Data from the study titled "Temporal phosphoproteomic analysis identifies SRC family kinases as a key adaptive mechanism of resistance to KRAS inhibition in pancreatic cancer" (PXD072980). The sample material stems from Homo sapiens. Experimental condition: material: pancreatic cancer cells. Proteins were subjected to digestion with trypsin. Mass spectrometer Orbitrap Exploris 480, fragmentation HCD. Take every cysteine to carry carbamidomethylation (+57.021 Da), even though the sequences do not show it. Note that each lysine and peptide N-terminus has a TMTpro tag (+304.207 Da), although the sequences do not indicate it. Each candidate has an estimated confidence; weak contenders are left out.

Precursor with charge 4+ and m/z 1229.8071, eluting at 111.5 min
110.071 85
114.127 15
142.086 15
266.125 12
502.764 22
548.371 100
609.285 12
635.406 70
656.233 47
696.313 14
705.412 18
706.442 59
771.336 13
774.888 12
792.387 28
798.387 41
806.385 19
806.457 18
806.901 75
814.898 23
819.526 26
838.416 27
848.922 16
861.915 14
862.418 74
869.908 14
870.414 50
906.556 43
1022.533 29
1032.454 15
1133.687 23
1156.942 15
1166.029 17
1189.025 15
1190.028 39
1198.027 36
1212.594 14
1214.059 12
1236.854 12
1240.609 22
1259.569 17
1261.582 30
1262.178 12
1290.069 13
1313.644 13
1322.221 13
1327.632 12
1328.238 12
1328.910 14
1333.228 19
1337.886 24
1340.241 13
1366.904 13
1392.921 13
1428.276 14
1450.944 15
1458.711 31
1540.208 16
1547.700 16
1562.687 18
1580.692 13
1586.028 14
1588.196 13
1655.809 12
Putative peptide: ESLATSEM(ox)SAFHQPGPCEDPSCLTHGDYY(ph)DNLSLASPK (confidence 55%); alternatively ESLATSEM(ox)SAFHQPGPCEDPSCLTHGDY(ph)YDNLSLASPK (confidence 35%)
Too few site-determining ions to place the modification firmly.
Source protein: LIM domain-containing protein 1 (LIMD1, Q9UGP4) | Protein positions: 152-189 | Observed mass: 4915.199 Da
Peak labels for the first candidate: [(110.071, "H immonium"), (266.125, "internal HQ"), (548.371, "y2"), (635.406, "y3"), (656.233, "internal PGPCED"), (696.313, "internal PSCLTH"), (705.412, "b4"), (706.442, "y4"), (806.385, "b12++"), (806.457, "b5"), (819.526, "y5"), (870.414, "b13++"), (906.556, "y6"), (1022.533, "b7"), (1133.687, "y8"), (1189.025, "b19-H2O++"), (1198.027, "b19++"), (1261.582, "y19++"), (1290.069, "b21++"), (1327.632, "b10"), (1428.276, "y35+++"), (1580.692, "y25-NH3++")]